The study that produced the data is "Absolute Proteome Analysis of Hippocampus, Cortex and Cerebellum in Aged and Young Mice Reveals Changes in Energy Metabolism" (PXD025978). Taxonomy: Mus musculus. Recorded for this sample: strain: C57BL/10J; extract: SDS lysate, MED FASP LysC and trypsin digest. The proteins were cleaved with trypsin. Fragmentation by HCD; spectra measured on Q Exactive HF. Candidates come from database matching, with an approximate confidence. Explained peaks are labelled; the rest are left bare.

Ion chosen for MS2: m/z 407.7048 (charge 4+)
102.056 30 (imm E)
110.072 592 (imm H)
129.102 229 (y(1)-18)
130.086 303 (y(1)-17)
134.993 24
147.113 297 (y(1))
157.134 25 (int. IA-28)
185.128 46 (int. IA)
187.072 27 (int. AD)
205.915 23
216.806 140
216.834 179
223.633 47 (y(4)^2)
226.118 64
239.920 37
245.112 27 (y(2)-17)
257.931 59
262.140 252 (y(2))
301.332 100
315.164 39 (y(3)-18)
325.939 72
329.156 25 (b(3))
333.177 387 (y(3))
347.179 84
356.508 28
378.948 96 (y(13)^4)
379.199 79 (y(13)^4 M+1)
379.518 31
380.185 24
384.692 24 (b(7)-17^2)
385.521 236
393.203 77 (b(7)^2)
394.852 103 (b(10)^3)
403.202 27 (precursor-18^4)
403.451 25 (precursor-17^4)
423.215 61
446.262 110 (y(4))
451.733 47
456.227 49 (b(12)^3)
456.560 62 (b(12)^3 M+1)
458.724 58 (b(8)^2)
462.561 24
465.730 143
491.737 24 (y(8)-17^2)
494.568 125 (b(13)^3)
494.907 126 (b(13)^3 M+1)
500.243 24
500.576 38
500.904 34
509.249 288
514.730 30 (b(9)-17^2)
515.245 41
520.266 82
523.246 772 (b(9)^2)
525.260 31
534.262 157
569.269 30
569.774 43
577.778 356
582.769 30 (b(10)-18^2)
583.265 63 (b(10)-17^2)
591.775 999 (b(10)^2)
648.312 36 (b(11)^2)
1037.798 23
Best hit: DGRSNVRMEHIADK
Match confidence: secure
Share of listed intensity explained: 67%; Cleavages seen: 9 of 13; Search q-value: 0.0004; Protein match: ATP-sensitive inward rectifier potassium channel 10 (Kcnj10, Q9JM63); Neutral mass: 1626.790 Da; Order not shown by the fragments: G2-R3, S4-R7